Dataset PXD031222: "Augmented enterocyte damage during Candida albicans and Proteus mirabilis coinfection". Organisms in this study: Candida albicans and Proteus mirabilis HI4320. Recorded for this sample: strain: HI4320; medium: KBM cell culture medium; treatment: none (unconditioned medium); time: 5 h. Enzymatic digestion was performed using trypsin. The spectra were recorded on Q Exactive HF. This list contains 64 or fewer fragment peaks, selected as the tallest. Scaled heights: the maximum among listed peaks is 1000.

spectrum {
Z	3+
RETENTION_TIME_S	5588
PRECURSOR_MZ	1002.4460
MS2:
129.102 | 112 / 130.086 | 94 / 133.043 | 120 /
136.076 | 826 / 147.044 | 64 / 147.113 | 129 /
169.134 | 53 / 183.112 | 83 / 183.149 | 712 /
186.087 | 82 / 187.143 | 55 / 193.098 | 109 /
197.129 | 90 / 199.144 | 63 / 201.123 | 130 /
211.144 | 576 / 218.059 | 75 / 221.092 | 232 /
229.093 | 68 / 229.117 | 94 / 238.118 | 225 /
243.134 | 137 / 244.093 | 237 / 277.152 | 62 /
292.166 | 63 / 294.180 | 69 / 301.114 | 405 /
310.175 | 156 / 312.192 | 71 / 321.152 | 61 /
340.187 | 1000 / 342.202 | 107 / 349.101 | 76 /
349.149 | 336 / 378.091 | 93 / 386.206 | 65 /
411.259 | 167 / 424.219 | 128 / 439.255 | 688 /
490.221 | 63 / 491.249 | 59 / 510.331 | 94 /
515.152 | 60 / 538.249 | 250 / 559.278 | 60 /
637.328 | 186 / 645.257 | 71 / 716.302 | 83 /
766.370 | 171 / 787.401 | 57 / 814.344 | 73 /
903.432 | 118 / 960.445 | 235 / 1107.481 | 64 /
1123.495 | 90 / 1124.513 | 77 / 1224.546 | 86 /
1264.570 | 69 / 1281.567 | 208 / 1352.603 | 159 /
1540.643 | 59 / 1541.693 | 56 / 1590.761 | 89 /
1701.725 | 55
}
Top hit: YGQPLEVVTTGC[+57.0215]C[+57.0215]GMAGTYGHEVNNYK
Assignment confidence: very high
Alternatives: none close
Modified residues: carbamidomethylation on C12 and carbamidomethylation on C13
Chemical formula: C128H193N35O43S3
Theoretical neutral mass: 3004.3154 Da
Precursor error: +0.3 ppm
Bond coverage: 15 of 26
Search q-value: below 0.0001
From protein: D-2-hydroxyglutarate dehydrogenase (PMI1419, B4EX54)
Residues: 939-965
Measured neutral mass: 3004.316 Da
Residues whose order the peaks leave open: Y1-G2, P4-L5, E6-V7, V8-M15, V23-N24
Annotation: y(1)-H2O+ = 129.102; y(1)-NH3+ = 130.086; C(cam) immonium = 133.043; Y immonium = 136.076; y(1)+ = 147.113; a(2)+ = 193.098; b(2)+ = 221.092; y(2)-H2O+ = 292.166; y(2)+ = 310.175; a(3)+ = 321.152; int. PLE = 340.187; int. LEV = 342.202; int. C[+57.0215]GM = 349.101; b(3)+ = 349.149; int. GC[+57.0215]C[+57.0215] = 378.091; y(3)+ = 424.219; int. PLEV = 439.255; b(5)+ = 559.278; y(5)+ = 637.328; y(6)+ = 766.370; b(7)+ = 787.401; y(7)+ = 903.432; y(8)+ = 960.445; y(9)+ = 1123.495; y(10)+ = 1224.546; y(11)-NH3+ = 1264.570; y(11)+ = 1281.567; y(12)+ = 1352.603